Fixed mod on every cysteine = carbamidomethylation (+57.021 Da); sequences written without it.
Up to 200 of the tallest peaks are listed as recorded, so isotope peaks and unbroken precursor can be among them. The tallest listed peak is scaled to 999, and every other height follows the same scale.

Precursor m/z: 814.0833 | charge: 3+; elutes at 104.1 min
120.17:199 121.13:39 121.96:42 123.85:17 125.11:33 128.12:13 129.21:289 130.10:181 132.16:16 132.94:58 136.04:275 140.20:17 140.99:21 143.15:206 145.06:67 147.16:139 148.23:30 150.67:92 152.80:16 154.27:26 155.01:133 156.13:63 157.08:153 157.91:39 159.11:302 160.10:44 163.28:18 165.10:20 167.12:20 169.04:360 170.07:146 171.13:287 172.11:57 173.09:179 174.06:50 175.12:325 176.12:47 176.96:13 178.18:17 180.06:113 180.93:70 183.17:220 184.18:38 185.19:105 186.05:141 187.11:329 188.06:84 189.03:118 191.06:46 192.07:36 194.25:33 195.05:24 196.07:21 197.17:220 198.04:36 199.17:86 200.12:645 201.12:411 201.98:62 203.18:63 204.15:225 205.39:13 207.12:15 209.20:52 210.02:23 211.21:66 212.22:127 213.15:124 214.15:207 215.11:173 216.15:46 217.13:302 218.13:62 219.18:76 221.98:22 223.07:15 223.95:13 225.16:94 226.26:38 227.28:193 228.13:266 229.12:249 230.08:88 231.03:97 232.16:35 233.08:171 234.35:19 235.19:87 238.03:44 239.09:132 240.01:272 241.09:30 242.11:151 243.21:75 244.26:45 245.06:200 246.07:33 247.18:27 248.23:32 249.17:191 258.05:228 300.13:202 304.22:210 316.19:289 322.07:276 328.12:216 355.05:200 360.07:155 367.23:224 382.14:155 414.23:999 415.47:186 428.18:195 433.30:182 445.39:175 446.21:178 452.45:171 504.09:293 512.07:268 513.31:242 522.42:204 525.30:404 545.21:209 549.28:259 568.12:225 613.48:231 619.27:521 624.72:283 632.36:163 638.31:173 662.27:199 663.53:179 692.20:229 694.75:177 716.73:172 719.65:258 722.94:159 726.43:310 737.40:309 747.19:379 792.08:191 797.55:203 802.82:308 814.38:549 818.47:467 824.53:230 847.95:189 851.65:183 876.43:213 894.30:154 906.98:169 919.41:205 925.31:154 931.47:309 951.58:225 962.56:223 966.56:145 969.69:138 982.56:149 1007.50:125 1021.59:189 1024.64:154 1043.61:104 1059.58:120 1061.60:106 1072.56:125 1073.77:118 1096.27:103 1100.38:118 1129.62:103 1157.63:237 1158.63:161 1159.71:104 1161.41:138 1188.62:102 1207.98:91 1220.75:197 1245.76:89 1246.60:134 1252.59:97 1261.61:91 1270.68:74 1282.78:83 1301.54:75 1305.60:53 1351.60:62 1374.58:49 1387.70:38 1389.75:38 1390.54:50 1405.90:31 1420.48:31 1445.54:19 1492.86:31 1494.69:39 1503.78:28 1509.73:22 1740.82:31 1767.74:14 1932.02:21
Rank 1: VPAVLAGESISLDEQLAQWEER
Conf.: 0.99
Formula: C107H170N28O37
Mass error: -0.0 ppm
Cleavages seen: 15 of 21
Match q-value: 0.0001
Protein's organism: Mycolicibacterium smegmatis
Measured neutral mass: 2439.228 Da
Peak labels: y4+ 619.27, y6+ 818.47, y5+ 747.19, a2+ 169.04, y1+ 175.12, b8+ 737.40, y7+ 931.47, b16-H2O++ 802.82, immonium W 159.11, y3++ 217.13, b9+ 824.53, b4+ 367.23, b2+ 197.17, y2+ 304.22, b17++ 847.95, y3+ 433.30, b11+ 1024.64, y1-H2O+ 157.08, y8+ 1059.58, y9+ 1188.62, b13+ 1252.59, y12+ 1503.78, b15+ 1509.73

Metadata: The sample material stems from Mycolicibacterium smegmatis. The sample: material: whole cells; medium: Middlebrook 7H9; time: mid-exponential phase (OD600 0.8); genotype: nagA deletion mutant. Proteins were cut into peptides with trypsin. Note that the instrument was Orbitrap Fusion. Fragment m/z values are accurate only to about 0.5.